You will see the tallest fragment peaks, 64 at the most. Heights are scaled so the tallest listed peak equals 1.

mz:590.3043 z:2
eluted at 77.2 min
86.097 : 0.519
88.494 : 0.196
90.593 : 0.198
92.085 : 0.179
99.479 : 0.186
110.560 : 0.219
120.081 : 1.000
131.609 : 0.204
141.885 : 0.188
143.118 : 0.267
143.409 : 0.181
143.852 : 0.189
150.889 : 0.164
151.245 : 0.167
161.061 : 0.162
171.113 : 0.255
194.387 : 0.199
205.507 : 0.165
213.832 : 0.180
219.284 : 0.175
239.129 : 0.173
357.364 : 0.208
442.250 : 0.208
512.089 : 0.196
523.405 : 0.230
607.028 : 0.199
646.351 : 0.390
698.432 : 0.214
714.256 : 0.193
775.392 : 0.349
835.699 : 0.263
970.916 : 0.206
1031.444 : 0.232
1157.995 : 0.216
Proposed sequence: GLFSEGEATLR
Match probability: 90%
Mods: none
Molecular formula: C51H82N14O18
Matched intensity: 34%
Bond coverage: 3 of 10
Species: Sparus aurata
Peak identities: imm. L/I 86.097, imm. F 120.081, a2 143.118, b2 171.113, y6 646.351, y7 775.392

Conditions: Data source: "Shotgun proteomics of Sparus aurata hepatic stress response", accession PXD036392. Origin (species): Sparus aurata. The sample: material: liver; trial: net handling; time: 45 days. Protein digestion was performed with trypsin. What were the spectra measured on? Q Exactive.